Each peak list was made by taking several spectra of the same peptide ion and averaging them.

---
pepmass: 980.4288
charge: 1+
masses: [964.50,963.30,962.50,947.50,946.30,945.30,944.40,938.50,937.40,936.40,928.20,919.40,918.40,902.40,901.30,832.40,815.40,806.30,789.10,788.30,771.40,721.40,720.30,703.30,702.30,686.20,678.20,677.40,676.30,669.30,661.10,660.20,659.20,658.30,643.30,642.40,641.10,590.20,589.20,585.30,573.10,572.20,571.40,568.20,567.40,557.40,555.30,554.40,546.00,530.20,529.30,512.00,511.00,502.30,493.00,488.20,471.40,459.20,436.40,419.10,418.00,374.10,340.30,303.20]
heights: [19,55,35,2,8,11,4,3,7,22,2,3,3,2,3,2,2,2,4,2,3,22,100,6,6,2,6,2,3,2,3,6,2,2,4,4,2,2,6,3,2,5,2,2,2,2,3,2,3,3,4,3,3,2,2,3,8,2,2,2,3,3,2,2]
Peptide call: MEMTNAQR
Probability: 99%
Formula: C37H65N13O14S2; Monoisotopic mass: 979.4215 Da; Share of listed intensity explained: 48%; Bonds covered: 1 of 7; Protein match: UPF0304 protein YfbU (yfbU, P0A8W8)
Peak labels:
| m/z | ion |
|---|---|
| 720.30 | y6+ |
| 963.30 | parent-NH3+ |
| 962.50 | parent-H2O+ |
| 721.40 | y6+ isotope |

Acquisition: Source species: Escherichia coli. Precursors were fragmented using CID. The fragment scans are low resolution (about ±0.5 m/z).